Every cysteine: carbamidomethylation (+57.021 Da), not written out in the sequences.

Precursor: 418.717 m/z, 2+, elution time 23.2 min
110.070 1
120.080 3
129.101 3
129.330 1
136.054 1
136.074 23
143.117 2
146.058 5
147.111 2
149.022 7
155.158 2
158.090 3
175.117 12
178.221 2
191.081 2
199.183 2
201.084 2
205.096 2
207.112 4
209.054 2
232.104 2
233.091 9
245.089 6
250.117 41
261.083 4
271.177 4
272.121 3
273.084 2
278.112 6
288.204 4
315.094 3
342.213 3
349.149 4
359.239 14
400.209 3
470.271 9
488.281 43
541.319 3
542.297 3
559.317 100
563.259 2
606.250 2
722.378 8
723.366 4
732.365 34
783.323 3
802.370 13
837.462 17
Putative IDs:
  NYAEALR (99%)
Theoretical neutral mass: 835.4188 Da; From protein: vesicle-fusing ATPase (Vps4, Q9Y162); Organism: Drosophila melanogaster; Residues the ladder does not order: none
Matched peaks:
- 175.117: y1+
- 288.204: y2+
- 359.239: y3+
- 488.281: y4+
- 559.317: y5+
- 722.378: y6+
- 278.112: b2+
- 349.149: b3+
- 158.090: y1-NH3+
- 271.177: y2-NH3+
- 342.213: y3-NH3+
- 470.271: y4-H2O+
- 261.083: b2-NH3+
- 250.117: a2+
- 201.084: internal-AE
- 272.121: internal-AEA
- 136.074: Imm-Y

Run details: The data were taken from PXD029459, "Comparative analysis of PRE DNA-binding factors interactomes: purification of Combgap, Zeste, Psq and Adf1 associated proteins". Sampled organism(s): Drosophila melanogaster. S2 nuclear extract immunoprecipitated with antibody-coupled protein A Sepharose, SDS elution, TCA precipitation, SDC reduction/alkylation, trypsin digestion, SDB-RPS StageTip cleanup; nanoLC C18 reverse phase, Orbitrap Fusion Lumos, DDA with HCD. Sample details: strain: S2 cells; material: nuclear extract; extract: immunoprecipitation eluate. Proteolytic enzyme: trypsin. Instrument for these spectra: Orbitrap Fusion Lumos.